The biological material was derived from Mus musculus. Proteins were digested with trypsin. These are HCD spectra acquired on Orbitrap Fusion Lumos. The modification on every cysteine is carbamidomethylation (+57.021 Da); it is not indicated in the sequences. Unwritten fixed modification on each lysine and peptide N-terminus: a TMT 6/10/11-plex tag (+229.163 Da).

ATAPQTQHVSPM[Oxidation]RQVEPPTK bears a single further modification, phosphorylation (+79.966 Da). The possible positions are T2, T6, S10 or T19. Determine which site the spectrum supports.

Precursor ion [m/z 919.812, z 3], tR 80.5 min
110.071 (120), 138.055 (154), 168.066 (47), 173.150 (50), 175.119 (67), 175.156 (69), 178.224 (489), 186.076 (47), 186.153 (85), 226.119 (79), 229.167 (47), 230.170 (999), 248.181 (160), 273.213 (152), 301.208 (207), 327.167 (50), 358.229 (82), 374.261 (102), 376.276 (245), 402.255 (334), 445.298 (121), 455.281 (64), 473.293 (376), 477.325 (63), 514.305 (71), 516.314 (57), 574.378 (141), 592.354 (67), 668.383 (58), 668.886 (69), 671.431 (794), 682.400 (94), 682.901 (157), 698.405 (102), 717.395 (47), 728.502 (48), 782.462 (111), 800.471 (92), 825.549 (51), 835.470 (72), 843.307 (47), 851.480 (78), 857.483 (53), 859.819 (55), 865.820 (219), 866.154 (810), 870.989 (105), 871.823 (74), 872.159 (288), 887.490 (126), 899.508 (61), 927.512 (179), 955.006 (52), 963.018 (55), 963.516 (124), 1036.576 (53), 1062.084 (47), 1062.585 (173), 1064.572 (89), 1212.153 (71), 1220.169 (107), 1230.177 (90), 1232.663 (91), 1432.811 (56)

Take b7 at 927.512 and b8 at 1064.572: this evidence fits S10 and not T6. Judged by b2 at 402.255, b3 at 473.293 and b7 at 927.512, the fit is to S10 and not to T2. y3 at 574.378, y4 at 671.431 and y5 at 800.471 can be explained by S10 but not by T19. The location is S10: ATAPQTQHVS[Phospho]PM[Oxidation]RQVEPPTK.

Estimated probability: 99%
Peak identities:
- Imm-H, 110.071
- cleaved tag, 230.170
- a1, 273.213
- b1, 301.208
- int(PQT), 327.167
- a2, 374.261
- y1, 376.276
- b2, 402.255
- a3, 445.298
- b3-H2O, 455.281
- b3, 473.293
- y2, 477.325
- y7++, 514.305
- y3, 574.378
- y8++, 592.354
- y4, 671.431
- b5, 698.405
- y5-H2O, 782.462
- y5, 800.471
- b7, 927.512
- a8, 1036.576
- b8, 1064.572
- b10-H3PO4, 1232.663